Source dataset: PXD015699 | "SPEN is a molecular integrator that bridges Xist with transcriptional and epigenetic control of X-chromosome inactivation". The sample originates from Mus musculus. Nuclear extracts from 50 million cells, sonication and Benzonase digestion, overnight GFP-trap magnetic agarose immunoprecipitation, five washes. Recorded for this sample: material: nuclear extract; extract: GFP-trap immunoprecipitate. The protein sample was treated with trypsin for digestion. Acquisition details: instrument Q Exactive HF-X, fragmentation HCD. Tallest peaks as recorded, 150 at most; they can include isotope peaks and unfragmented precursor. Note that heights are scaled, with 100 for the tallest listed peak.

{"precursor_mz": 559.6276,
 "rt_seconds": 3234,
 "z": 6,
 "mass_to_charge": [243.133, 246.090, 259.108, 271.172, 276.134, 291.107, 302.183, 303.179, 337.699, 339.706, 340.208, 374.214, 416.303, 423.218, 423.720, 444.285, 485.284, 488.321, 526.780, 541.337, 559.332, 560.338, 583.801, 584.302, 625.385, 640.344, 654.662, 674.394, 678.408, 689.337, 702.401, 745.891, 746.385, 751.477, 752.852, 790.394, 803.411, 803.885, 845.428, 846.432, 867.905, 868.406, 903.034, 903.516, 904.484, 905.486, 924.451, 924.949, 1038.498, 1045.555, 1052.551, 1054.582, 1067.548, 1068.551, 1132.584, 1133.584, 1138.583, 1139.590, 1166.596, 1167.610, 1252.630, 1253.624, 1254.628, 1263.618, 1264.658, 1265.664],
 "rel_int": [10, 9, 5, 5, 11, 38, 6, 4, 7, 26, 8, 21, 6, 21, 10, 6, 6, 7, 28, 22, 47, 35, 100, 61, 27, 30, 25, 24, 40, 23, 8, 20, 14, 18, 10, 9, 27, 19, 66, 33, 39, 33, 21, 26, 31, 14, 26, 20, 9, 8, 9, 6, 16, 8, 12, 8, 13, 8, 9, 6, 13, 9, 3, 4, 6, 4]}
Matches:
* KFVIHPESNNLIIIETDHNAYTEATKAQR (confident, 99%)
Mods: none
Monoisotopic mass: 3351.7212 Da
Precursor mass error: +0.2 ppm
Intensity explained: 47%
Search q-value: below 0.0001
Taxon: Mus musculus
Fragment ions:
ion	m/z
b10(2+)	583.801
b10(2+)+i	584.302
y15(2+)	867.905
y15(2+)+i	868.406
y8	904.484
b11(2+)	640.344
b9(2+)	526.780
b5	625.385
y16(2+)	924.451
y6	674.394
y3	374.214
y16(2+)+i	924.949
y9	1067.548
y8+i	905.486
y10	1138.583
y11	1252.630
IE internal	243.133
y13(2+)	752.852
y11+i	1253.624
b9	1052.551
b10	1166.596
y9+i	1068.551
y10+i	1139.590
y6(2+)	337.699
b4	488.321
y4-17	485.284
y5(2+)	302.183
y2	303.179
y11+2i	1254.628